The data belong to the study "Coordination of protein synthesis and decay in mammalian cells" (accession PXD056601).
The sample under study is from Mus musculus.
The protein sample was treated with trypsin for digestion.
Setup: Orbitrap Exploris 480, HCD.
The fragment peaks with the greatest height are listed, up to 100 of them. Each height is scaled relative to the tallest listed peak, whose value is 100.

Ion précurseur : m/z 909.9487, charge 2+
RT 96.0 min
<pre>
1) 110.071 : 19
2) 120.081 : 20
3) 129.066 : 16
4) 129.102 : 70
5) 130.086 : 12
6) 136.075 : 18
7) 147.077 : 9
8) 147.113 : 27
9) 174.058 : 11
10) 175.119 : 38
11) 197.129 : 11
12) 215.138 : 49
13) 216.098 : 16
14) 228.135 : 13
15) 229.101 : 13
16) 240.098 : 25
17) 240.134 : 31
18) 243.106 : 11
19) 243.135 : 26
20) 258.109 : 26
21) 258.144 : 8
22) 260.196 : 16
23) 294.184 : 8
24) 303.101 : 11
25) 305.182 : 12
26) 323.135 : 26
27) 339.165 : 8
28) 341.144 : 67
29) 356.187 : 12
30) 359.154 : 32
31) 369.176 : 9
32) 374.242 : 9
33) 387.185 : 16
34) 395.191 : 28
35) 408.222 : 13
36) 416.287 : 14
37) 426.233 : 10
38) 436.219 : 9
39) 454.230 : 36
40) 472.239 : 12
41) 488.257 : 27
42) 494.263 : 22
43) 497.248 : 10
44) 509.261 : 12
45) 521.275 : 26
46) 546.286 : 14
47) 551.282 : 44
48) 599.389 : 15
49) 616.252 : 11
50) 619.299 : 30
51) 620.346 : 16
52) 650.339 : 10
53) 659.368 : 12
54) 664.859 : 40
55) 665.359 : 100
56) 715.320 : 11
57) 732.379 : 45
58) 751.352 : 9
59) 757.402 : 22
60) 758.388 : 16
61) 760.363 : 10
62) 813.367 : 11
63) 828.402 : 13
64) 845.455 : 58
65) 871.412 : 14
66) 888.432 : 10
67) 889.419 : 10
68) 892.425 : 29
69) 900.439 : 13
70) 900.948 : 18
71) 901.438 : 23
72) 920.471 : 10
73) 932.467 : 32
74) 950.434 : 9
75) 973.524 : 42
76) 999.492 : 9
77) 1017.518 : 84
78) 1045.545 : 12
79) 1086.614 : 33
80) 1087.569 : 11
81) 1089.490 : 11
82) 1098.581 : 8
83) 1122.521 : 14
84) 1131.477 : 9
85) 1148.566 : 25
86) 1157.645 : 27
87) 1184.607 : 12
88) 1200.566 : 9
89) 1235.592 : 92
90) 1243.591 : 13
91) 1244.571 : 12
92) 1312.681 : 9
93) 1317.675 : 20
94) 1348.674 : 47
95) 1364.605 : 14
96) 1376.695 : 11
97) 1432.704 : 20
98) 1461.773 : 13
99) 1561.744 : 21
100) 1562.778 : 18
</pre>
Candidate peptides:
* EKEDC(cam)ALQLLMAQNR (confident, 99%)
Theoretical neutral mass: 1817.8764 Da
Matched intensity: 19%
Protein's organism: Mus musculus
Order not fixed by the main ion series: E1-K2, Q8-L9, A12-N14
Assigned peaks: 175.119 = y1, 240.134 = b2-H2O, 258.144 = b2, 369.176 = b3-H2O, 387.185 = b3, 488.257 = y4, 619.299 = y5, 732.379 = y6, 900.948 = precursor-H2O++, 901.438 = precursor-NH3++, 973.524 = y8, 1086.614 = y9, 1157.645 = y10, 1317.675 = y11, 1432.704 = y12, 1561.744 = y13